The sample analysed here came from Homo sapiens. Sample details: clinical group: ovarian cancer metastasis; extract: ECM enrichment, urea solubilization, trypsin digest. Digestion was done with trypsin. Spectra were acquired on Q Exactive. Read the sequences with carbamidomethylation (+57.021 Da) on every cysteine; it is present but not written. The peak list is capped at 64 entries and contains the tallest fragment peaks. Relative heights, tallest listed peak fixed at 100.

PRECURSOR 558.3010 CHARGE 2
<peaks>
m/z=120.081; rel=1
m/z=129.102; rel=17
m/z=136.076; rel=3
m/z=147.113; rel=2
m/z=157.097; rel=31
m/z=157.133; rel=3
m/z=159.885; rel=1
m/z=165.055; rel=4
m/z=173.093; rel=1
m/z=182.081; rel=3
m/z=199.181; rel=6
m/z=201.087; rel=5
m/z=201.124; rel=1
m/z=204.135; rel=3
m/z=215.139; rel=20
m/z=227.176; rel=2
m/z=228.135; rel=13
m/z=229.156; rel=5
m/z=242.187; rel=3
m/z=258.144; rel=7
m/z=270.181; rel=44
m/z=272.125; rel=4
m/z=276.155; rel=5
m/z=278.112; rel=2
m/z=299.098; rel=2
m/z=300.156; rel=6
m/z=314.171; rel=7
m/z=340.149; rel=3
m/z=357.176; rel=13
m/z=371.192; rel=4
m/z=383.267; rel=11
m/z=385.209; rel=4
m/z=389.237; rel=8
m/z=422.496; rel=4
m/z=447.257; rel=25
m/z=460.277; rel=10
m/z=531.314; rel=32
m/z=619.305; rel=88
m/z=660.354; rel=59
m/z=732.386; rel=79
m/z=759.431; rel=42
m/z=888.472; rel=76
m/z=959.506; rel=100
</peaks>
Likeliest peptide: (carb)-LAEVEAALEK [probable]
Chemical formula: C48H82N12O18
Precursor mass error: +0.4 ppm
Cleavages seen: 9 of 9
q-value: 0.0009
Observed mass: 1114.587 Da
Stretches of unproven order: none
Peak assignments:
<peaks>
m/z=120.081; rel=1; annotation=unknown
m/z=129.102; rel=17; annotation=a1
m/z=136.076; rel=3; annotation=unknown
m/z=147.113; rel=2; annotation=y1
m/z=157.097; rel=31; annotation=b1
m/z=157.133; rel=3; annotation=unknown
m/z=159.885; rel=1; annotation=unknown
m/z=165.055; rel=4; annotation=unknown
m/z=173.093; rel=1; annotation=int AE-28
m/z=182.081; rel=3; annotation=unknown
m/z=199.181; rel=6; annotation=unknown
m/z=201.087; rel=5; annotation=int AE
m/z=201.124; rel=1; annotation=unknown
m/z=204.135; rel=3; annotation=unknown
m/z=215.139; rel=20; annotation=unknown
m/z=227.176; rel=2; annotation=unknown
m/z=228.135; rel=13; annotation=b2
m/z=229.156; rel=5; annotation=unknown
m/z=242.187; rel=3; annotation=unknown
m/z=258.144; rel=7; annotation=y2-18
m/z=270.181; rel=44; annotation=unknown
m/z=272.125; rel=4; annotation=int EAA
m/z=276.155; rel=5; annotation=y2
m/z=278.112; rel=2; annotation=unknown
m/z=299.098; rel=2; annotation=unknown
m/z=300.156; rel=6; annotation=int AEV
m/z=314.171; rel=7; annotation=int ALE
m/z=340.149; rel=3; annotation=unknown
m/z=357.176; rel=13; annotation=b3
m/z=371.192; rel=4; annotation=int VEAA
m/z=383.267; rel=11; annotation=unknown
m/z=385.209; rel=4; annotation=int EAAL
m/z=389.237; rel=8; annotation=y3
m/z=422.496; rel=4; annotation=unknown
m/z=447.257; rel=25; annotation=unknown
m/z=460.277; rel=10; annotation=y4
m/z=531.314; rel=32; annotation=y5
m/z=619.305; rel=88; annotation=unknown
m/z=660.354; rel=59; annotation=y6
m/z=732.386; rel=79; annotation=unknown
m/z=759.431; rel=42; annotation=y7
m/z=888.472; rel=76; annotation=y8
m/z=959.506; rel=100; annotation=y9
</peaks>